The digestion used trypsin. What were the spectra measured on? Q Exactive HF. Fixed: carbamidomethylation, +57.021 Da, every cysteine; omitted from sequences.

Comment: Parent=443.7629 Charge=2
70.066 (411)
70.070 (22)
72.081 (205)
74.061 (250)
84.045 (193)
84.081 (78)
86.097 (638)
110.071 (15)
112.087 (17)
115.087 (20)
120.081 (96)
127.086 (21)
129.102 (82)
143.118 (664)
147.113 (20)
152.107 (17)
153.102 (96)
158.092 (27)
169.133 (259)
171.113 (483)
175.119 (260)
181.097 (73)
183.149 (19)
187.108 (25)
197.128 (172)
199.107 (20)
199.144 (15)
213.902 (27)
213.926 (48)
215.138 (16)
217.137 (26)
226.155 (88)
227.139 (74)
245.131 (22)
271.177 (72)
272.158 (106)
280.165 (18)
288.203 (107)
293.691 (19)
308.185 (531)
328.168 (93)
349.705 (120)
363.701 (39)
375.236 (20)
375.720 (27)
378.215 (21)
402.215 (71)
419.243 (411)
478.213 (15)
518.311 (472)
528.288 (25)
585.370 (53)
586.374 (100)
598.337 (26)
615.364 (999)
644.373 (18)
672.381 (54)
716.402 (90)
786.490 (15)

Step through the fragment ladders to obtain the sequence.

With m/z 443.7629 and charge 2+, the precursor has a neutral mass of 885.511 Da.

Starting from water plus a proton (19.018), the y series reads from the C-terminus:
y1 175.119: +156.101 = R
y2 288.203: +113.084 = L/I
y3 419.243: +131.040 = M
y4 518.311: +99.068 = V
y5 615.364: +97.053 = P
Whole peptide (MH+) minus the last y ion: 271.15 = a stretch of undetermined residues

The b ions, taken from the N-terminus, build up from a proton (1.007):
b2 171.113: +170.106 = a gap (could be A + V, or G + L/I, in either order)
b3 272.158: +101.045 = T

Together the steps give {170.106}TPVMLR, with each open stretch written as its mass. Mass does not tell L from I, so L stands for either.

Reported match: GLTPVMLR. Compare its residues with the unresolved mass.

Gap 170.106 -> GL (170.106)
Its calculated mass is 885.511 Da, and the precursor gives 885.511.

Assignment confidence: very strong, 99%
Fragment matches: 615.364 [y_5]; 143.118 [a_2]; 86.097 [imm. L/I]; 308.185 [y_5++]; 171.113 [b_2]; 518.311 [y_4]; 70.066 [imm. P]; 419.243 [y_3]; 175.119 [y_1]; 169.133 [int(PV-CO)]; 74.061 [imm. T]; 72.081 [imm. V]; 197.128 [int(PV)]; 349.705 [y_6-H2O++]; 288.203 [y_2]; 272.158 [b_3]; 153.102 [b_2-H2O]; 328.168 [int(PVM)]; 181.097 [int(TP-H2O)]; 271.177 [y_2-NH3]; 402.215 [y_3-NH3]; 158.092 [y_1-NH3]; 598.337 [y_5-NH3]; 217.137 [int(ML-CO)]; 245.131 [int(ML)]; 199.107 [int(TP)]; 112.087 [imm. R-NH3]; 215.138 [int(LT)]